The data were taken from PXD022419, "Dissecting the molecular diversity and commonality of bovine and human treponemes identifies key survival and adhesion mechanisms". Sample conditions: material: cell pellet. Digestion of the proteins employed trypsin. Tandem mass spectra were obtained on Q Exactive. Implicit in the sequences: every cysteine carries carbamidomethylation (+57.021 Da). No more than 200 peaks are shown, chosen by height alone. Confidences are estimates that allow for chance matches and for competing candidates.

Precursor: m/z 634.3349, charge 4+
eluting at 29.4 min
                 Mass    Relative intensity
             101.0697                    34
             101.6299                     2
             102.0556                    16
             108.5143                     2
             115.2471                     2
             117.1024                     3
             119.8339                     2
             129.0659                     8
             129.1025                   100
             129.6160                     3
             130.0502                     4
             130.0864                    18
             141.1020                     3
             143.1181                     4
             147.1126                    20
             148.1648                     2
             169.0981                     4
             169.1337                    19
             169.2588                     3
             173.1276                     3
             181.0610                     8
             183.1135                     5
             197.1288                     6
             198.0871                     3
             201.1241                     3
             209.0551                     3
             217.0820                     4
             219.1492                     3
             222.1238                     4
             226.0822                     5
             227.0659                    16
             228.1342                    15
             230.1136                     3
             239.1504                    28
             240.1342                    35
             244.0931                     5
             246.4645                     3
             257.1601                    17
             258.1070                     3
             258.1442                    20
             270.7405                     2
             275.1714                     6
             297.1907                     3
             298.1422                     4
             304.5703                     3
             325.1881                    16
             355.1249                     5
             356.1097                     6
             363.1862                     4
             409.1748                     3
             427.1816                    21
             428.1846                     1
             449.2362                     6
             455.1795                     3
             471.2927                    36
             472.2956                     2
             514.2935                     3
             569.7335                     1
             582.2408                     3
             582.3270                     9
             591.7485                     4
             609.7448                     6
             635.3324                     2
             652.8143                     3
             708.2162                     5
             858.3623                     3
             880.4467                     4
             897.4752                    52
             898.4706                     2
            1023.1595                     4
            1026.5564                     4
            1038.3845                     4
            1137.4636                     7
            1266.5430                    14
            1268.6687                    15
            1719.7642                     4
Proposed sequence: QDEVQKPVQETVQKPAEEPVQK, 60%
Assignments: 101.0697: a1; 102.0556: E immonium; 129.1025: y1-H2O; 130.0864: y1-NH3; 147.1126: y1; 226.0822: b2-H2O; 227.0659: b2-NH3; 244.0931: b2; 257.1601: y2-H2O; 258.1442: y2-NH3; 275.1714: y2; 297.1907: internal-KPA; 298.1422: internal-PAE; 325.1881: internal-PVQ; 355.1249: b3-H2O; 356.1097: b3-NH3; 427.1816: internal-PAEE; 428.1846: internal-PAEE iso1; 449.2362: y8++; 455.1795: b4-NH3; 471.2927: y4; 472.2956: y4 iso1; 582.3270: y5-H2O; 880.4467: y8-NH3; 897.4752: y8; 898.4706: y8 iso1